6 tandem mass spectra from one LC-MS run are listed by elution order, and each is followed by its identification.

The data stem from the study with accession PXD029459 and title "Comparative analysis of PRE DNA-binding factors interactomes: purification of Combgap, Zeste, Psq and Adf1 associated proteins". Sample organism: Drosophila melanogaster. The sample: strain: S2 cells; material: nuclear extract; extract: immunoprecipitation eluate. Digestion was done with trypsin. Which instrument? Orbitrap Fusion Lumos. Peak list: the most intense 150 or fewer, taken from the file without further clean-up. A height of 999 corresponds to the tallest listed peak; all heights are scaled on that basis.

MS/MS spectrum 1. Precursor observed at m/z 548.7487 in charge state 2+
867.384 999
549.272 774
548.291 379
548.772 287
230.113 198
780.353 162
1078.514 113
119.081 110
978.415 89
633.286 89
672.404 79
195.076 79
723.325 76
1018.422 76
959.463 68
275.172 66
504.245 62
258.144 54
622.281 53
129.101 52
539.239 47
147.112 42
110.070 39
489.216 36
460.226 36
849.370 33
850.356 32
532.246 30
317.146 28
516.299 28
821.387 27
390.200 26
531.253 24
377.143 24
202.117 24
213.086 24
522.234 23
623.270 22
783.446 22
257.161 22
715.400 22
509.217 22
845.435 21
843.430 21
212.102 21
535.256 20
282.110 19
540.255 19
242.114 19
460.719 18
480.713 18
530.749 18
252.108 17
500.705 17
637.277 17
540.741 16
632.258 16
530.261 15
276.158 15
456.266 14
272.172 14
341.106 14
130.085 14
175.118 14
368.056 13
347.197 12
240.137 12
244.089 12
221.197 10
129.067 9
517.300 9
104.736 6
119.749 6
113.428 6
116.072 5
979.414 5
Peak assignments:
mz,ion
147.11,y1
275.17,y2
390.20,y3
504.25,y4
633.29,y5
780.35,y6
867.38,y7
230.11,b2
317.15,b3
129.10,y1-H2O
130.09,y1-NH3
257.16,y2-H2O
258.14,y2-NH3
849.37,y7-H2O
850.36,y7-NH3
978.42,y8-NH3
489.22,y8-H2O++
212.10,b2-H2O
213.09,b2-NH3
202.12,a2
979.41,y8-NH3 isotope
Assignment: TQSFENDQK
Reliability: 99%
Lower-ranked matches: nothing close
Matched intensity: 42%

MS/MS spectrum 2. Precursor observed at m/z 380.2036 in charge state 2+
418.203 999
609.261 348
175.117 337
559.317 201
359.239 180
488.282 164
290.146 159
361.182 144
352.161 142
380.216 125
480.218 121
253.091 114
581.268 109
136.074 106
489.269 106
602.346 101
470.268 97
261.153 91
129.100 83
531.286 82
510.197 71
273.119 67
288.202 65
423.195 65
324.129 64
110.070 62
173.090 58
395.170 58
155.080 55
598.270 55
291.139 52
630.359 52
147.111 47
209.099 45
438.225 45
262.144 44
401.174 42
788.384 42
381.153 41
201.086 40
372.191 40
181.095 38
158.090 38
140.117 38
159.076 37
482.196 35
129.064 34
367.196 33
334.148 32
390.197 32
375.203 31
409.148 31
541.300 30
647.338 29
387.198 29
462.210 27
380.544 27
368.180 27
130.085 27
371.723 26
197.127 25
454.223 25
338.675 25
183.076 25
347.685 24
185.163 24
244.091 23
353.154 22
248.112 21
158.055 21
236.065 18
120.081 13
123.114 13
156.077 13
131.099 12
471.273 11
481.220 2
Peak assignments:
mz,ion
175.12,y1
288.20,y2
359.24,y3
488.28,y4
559.32,y5
630.36,y6
201.09,b2
158.09,y1-NH3
470.27,y4-H2O
541.30,y5-H2O
183.08,b2-H2O
173.09,a2
471.27,y4-H2O isotope
Assignment: EAAEAIR
Reliability: 99%
Lower-ranked matches: nothing close
Matched intensity: 22%
Probably mixed in: VDHAGELGADR/3 at m/z 380.52, with y2 290.15, b3 352.16, y3 361.18, y4 418.20, b4 423.20, b5 480.22, y5 531.29, b6 609.26, y8 788.38

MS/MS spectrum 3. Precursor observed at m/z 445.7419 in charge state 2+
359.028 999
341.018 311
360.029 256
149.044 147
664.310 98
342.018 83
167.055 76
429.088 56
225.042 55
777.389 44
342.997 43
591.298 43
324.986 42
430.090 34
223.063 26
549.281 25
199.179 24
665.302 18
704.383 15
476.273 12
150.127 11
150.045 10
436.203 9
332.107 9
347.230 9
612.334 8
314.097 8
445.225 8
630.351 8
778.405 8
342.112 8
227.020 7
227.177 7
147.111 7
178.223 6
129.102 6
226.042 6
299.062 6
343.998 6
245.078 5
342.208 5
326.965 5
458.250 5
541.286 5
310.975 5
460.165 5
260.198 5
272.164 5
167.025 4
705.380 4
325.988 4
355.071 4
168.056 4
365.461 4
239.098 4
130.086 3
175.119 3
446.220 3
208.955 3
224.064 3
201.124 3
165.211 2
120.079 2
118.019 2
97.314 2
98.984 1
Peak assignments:
mz,ion
175.12,y1
436.20,y3
549.28,y4
664.31,y5
777.39,y6
227.18,b2
342.21,b3
199.18,a2
Assignment: LLDLM(+15.99)NR
Reliability: 90%
Lower-ranked matches: nothing close
Matched intensity: 8%

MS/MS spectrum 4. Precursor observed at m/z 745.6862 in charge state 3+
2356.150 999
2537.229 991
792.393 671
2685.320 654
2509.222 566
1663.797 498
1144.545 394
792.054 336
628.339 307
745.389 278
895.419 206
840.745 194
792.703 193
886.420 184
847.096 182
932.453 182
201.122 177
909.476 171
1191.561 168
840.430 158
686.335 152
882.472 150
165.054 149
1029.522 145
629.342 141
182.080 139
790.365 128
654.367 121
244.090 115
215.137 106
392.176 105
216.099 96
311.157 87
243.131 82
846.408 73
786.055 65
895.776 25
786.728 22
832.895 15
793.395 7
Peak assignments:
mz,ion
882.47,y7
1029.52,y8
1144.55,y9
686.34,y11++
1663.80,y13
932.45,y15++
244.09,b2
216.10,a2
Assignment: NEQSIYENIDFEVSEYKK
Reliability: 90%
Lower-ranked matches: nothing close
Matched intensity: 18%

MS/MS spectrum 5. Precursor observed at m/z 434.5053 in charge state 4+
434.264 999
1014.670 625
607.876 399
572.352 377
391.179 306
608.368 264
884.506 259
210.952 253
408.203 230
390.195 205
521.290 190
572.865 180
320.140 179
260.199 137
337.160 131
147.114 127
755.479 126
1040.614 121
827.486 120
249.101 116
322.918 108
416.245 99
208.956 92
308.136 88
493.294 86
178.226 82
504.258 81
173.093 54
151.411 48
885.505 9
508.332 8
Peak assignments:
mz,ion
147.11,y1
260.20,y2
1014.67,y8
572.35,y9++
607.88,y10++
337.16,b3
408.20,b4
521.29,b5
249.10,b2-NH3
320.14,b3-NH3
390.20,b4-H2O
391.18,b4-NH3
504.26,b5-NH3
493.29,a5
Assignment: QHAALAELRPFLQLK
Reliability: 90%
Lower-ranked matches: nothing close
Matched intensity: 52%

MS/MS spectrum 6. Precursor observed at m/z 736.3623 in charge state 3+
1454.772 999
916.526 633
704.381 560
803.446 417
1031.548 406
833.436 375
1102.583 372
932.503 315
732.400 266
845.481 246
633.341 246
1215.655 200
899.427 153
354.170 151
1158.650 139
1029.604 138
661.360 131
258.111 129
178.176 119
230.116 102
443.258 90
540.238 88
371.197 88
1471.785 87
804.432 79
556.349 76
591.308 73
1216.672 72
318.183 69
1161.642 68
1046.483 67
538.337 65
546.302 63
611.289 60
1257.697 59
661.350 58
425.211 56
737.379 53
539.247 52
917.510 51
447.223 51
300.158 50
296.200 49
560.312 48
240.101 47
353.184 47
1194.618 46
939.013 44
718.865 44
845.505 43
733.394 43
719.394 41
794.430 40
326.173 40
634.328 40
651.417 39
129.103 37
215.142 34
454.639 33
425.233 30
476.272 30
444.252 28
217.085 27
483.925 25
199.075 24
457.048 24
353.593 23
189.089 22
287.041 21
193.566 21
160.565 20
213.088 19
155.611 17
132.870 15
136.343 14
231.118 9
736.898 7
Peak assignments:
mz,ion
476.27,y4
591.31,y5
704.38,y6
833.44,y7
932.50,y8
217.09,b2
899.43,b8
1046.48,b9
129.10,y1-H2O
199.08,b2-H2O
189.09,a2
Assignment: DTNPEKDVFTQVEIDTLDK
Reliability: 90%
Lower-ranked matches: nothing close
Matched intensity: 19%
Probably mixed in: QELADALATLEGNK/2 at m/z 736.88, with b2 258.11, y3 318.18, b3 371.20, y4 447.22, y5 560.31, y6 661.36, y7 732.40, y8 845.48, y9 916.53, y10 1031.55, y11 1102.58